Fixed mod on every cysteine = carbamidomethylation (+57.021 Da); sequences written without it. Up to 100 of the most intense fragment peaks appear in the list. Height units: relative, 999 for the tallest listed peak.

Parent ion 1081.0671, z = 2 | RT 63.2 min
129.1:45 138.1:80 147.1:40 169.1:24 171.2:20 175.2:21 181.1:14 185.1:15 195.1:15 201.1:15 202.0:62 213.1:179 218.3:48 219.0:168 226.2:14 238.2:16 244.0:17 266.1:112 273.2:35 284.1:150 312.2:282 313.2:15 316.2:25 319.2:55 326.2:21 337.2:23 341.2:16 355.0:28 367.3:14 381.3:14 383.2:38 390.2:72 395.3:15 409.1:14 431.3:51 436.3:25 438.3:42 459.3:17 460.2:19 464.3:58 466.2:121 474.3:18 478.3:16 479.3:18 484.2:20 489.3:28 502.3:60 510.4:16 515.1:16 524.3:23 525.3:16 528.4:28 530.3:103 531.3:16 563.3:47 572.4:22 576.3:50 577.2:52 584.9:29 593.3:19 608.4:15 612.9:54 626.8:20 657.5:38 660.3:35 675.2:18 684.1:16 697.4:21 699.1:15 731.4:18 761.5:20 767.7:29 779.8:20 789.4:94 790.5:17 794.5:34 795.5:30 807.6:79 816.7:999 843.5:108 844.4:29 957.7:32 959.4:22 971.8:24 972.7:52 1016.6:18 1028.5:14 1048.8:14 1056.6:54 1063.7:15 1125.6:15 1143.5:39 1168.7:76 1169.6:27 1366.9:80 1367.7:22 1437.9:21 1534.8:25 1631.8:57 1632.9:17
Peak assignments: 147.1: y1+; 218.3: y2+; 319.2: y3+; 390.2: y4+; 489.3: y5+; 576.3: y6+; 843.5: y9+; 972.7: y10+; 1168.7: y12+; 584.9: y12++; 1366.9: y14+; 1437.9: y15+; 1534.8: y16+; 1631.8: y17+; 816.7: y17++; 219.0: b2+; 316.2: b3+; 431.3: b4+; 530.3: b5+; 129.1: y1-H2O+; 657.5: y7-H2O+; 502.3: a5+; 531.3: b5+ isotope; 844.4: y9+ isotope; 1169.6: y12+ isotope; 1367.7: y14+ isotope; 1632.9: y17+ isotope
Possible sequences:
1. AM(+15.99)PDVPPAPTPVEPAVSVATAK (confidence 0.99)
Molecular formula: C96H157N23O31S
Monoisotopic mass: 2160.1137 Da
Precursor mass error: +2.8 ppm
Backbone bonds with an ion: 16 of 21
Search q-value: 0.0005
Order taken from the database: A1-M2, P9-T10, P11-V12, P14-V16

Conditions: Sampled organism(s): Salmonella phage SPN3US. Conditions of this sample: material: cells; medium: M9CA medium with glucose. Protease: trypsin. These spectra were measured on Orbitrap Fusion Lumos. Fragment tolerance: 0.5 m/z.